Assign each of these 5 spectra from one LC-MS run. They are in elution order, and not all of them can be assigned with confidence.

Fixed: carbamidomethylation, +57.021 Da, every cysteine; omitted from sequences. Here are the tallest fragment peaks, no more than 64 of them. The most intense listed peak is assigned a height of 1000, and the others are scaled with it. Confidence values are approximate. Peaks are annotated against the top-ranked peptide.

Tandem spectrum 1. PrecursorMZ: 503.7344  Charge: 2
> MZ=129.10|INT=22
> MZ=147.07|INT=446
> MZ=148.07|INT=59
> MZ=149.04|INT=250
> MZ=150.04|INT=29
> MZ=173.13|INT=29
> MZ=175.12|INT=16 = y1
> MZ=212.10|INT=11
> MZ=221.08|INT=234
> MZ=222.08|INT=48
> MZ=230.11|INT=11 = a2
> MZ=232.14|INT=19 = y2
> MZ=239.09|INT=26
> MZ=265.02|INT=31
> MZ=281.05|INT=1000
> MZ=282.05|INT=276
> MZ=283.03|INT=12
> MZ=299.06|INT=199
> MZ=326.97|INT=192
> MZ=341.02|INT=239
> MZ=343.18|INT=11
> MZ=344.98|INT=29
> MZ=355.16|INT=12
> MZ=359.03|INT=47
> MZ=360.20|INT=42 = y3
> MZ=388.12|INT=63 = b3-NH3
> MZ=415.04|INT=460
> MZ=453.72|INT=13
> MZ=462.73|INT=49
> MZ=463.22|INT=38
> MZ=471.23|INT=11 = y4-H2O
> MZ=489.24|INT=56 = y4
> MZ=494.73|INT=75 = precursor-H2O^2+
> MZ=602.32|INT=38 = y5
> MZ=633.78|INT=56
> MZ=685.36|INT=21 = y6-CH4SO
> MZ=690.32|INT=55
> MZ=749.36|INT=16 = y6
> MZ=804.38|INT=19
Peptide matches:
* QEM[+15.9949]LEQGR, 0.90
Modifications: oxidation on M3
Monoisotopic mass: 1005.4549 Da
Mass error: -0.7 ppm
Intensity explained: 9%
Neutral mass: 1005.454 Da
Order not fixed by the main ion series: Q1-E2

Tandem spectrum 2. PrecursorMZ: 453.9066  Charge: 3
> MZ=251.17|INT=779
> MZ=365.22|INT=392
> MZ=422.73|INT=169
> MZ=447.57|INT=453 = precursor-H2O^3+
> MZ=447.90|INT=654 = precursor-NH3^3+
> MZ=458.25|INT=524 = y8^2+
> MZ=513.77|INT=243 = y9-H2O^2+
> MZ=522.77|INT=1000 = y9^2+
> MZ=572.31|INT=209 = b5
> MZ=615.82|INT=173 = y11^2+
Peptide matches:
* QSVEKDLAANQR picked at isotope +1, 0.55
* other, 0.45
Neutral mass: 1358.698 Da (M+1 peak)

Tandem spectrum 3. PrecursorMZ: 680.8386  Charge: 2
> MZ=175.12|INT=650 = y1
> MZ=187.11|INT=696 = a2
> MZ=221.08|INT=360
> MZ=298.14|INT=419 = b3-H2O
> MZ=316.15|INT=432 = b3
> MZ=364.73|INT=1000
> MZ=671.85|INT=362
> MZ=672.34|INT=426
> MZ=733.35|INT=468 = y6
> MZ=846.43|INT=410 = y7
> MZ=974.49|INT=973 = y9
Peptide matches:
* DVTAGAIQSDIN[+0.9840]R, 0.65
* DVTAGAIQ[+0.9840]SDINR, 0.25
Neutral mass: 1359.663 Da

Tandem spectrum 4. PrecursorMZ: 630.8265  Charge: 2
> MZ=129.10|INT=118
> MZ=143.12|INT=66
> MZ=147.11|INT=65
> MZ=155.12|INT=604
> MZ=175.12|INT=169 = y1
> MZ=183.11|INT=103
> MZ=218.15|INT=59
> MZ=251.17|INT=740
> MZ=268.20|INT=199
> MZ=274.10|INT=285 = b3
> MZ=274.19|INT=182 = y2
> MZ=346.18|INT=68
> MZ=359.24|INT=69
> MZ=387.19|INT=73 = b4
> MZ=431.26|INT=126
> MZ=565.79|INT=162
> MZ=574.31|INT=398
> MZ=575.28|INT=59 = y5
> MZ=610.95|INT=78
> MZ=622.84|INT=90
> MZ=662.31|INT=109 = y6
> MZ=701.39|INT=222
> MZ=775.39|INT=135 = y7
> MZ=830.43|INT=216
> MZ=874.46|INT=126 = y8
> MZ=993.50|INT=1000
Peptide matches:
* SADIVLSDAN[+0.9840]VR, 0.98
Modifications: deamidation on N10
Monoisotopic mass: 1259.6357 Da
Mass error: +2.1 ppm
Intensity explained: 21%
Neutral mass: 1259.638 Da
Order not fixed by the main ion series: S1-D3, D8-N10

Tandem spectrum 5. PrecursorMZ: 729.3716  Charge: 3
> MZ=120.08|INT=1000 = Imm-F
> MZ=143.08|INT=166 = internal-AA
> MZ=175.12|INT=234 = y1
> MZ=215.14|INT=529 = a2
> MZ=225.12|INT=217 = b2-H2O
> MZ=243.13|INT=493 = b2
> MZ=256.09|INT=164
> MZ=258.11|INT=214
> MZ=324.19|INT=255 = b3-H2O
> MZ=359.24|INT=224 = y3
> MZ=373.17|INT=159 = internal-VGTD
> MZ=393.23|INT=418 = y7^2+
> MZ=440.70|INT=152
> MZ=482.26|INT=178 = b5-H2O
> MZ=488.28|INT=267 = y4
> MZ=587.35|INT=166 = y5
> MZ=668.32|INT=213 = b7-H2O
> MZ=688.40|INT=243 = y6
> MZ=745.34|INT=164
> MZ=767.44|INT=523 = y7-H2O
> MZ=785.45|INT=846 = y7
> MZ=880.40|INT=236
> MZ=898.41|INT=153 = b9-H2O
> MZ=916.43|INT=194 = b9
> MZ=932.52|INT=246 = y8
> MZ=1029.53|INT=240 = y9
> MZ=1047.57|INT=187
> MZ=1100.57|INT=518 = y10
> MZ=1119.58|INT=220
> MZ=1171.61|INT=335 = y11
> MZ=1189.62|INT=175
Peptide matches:
* ELVGTDATEVAAD[-18.0106]FPTVEALR, 0.90
Modifications: dehydration on D13
Monoisotopic mass: 2185.0903 Da
Mass error: +1.2 ppm
Intensity explained: 84%
Neutral mass: 2185.093 Da
Order not fixed by the main ion series: E1-L2, V3-E9, A19-L20

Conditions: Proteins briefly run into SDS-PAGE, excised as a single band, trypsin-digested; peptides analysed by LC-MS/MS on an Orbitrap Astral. The peptides come from proteins digested with trypsin. Spectra from Orbitrap Astral.